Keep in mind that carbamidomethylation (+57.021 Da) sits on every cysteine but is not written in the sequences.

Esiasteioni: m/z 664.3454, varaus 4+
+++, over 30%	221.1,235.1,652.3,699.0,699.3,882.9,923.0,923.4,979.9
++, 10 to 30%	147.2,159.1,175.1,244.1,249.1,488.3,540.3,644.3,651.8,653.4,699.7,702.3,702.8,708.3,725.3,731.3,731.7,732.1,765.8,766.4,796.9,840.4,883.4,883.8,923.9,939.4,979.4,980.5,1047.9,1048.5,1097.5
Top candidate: TFLTPHLGSAVDEIRHDISFEAAK
Confidence in the match: strong, 90%
PTMs: none; Intensity explained: 41%; Bond coverage: 9 of 23; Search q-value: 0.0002; Observed mass: 2653.352 Da; Residues whose order the peaks leave open: T1-F2, L3-T4, G8-V11, E13-I18, S19-A23
Peak annotations: 147.2: y1; 652.3: y6; 708.3: y12^2; 766.4: y13^2; 923.4: y17^2; 979.9: y18^2; 1047.9: y19^2; 699.3: y19^3; 731.7: y20^3; 249.1: b2; 221.1: a2; 653.4: y6 M+1

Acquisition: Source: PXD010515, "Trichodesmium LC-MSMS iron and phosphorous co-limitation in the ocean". Sample organism: Trichodesmium erythraeum IMS101. Sample details: strain: IMS101. The digesting enzyme was trypsin. These spectra were measured on Orbitrap Fusion. Low-resolution MS/MS; allow 0.5 m/z on fragment masses.